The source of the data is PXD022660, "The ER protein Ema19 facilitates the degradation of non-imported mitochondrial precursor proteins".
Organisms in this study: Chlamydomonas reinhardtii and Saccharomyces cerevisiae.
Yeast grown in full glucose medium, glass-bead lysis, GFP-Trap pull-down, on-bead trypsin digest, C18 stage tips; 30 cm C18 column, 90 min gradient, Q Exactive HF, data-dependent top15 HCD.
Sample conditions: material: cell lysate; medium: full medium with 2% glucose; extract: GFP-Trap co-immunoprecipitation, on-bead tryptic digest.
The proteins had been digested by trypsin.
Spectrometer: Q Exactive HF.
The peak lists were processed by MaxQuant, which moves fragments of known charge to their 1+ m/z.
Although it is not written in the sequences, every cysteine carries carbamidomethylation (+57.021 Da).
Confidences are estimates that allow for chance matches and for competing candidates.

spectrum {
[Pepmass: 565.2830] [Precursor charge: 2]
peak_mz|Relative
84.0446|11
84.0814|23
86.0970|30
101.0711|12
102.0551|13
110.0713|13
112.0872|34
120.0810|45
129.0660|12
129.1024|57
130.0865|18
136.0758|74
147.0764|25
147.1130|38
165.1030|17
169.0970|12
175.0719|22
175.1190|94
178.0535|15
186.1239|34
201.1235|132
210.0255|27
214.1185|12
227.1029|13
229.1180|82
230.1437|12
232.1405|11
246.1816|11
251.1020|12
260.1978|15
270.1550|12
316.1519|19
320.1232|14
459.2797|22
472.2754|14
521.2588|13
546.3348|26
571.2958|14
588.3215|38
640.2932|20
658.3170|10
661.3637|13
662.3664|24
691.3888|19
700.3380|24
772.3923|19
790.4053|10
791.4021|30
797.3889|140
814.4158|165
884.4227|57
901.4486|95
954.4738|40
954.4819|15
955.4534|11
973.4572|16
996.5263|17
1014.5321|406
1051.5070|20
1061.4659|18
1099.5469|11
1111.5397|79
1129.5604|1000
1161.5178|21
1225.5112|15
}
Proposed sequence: DLSPEEQRR, almost certain
Elemental formula: C45H76N16O18
Calculated monoisotopic mass: 1128.5523 Da
Bond coverage: 6 of 8
Observed mass: 1128.551 Da
Residues the ladder does not order: P4-E5, Q7-R8
Marked peaks: 175.1190 [y1], 459.2797 [y3], 588.3215 [y4], 814.4158 [y6], 901.4486 [y7], 1014.5321 [y8], 229.1180 [b2], 316.1519 [b3], 955.4534 [b8], 571.2958 [y4-NH3], 700.3380 [y5-NH3], 797.3889 [y6-NH3], 884.4227 [y7-NH3], 996.5263 [y8-H2O], 201.1235 [a2], 1129.5604 [prec], 84.0446 [imm(E-H2O)], 86.0970 [imm(L/I)], 101.0711 [imm(Q)], 102.0551 [imm(E)], 112.0872 [imm(R-NH3)]